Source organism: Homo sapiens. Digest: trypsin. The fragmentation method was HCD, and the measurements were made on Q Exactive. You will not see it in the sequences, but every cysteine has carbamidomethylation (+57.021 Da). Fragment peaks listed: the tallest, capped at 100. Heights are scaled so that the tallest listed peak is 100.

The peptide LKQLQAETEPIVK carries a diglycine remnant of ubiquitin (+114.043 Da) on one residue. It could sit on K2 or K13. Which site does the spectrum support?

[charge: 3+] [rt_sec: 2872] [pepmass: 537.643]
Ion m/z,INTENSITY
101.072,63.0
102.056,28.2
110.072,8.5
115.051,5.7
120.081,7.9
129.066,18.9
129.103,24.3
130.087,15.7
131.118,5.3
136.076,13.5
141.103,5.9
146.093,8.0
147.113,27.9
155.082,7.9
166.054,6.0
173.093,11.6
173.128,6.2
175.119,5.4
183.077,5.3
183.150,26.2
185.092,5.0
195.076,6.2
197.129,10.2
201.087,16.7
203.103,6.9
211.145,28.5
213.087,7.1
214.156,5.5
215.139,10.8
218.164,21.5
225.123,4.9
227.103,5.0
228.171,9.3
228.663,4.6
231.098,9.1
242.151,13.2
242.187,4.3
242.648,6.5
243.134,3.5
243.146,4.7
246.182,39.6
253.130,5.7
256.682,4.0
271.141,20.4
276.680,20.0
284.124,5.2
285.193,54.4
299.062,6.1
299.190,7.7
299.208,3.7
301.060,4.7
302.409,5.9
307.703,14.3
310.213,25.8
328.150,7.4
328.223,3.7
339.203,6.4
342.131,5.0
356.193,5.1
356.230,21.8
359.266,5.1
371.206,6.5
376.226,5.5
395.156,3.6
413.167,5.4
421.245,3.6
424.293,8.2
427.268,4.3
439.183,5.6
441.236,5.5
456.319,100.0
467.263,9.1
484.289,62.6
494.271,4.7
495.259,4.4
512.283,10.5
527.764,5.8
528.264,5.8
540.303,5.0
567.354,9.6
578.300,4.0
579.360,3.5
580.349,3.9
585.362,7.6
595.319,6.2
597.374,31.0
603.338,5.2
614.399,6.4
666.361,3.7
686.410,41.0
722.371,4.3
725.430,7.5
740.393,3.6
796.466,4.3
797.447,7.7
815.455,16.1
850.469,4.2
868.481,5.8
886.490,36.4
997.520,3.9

LK[+114.0429]QLQAETEPIVK, modified at K2. Judged by y4 at 456.319, b3 at 484.289 and y6 at 686.410, the fit is to K2 and not to K13.

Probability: 0.99
Peak annotations: 101.072 (Imm-Q) | 102.056 (Imm-E) | 129.103 (y1-H2O) | 130.087 (y1-NH3) | 147.113 (y1) | 228.171 (y2-H2O) | 228.663 (y4^2) | 242.648 (b3^2) | 246.182 (y2) | 299.190 (b4^2) | 310.213 (internal PIV) | 328.150 (internal TEP) | 339.203 (b2-NH3) | 356.230 (b2) | 359.266 (y3) | 441.236 (internal TEPI) | 456.319 (y4) | 467.263 (b3-NH3) | 484.289 (b3) | 567.354 (y5-H2O) | 578.300 (b9^2) | 579.360 (b4-H2O) | 580.349 (b4-NH3) | 585.362 (y5) | 597.374 (b4) | 686.410 (y6) | 725.430 (b5) | 796.466 (b6) | 797.447 (y7-H2O) | 815.455 (y7) | 868.481 (y8-H2O) | 886.490 (y8) | 997.520 (y9-NH3)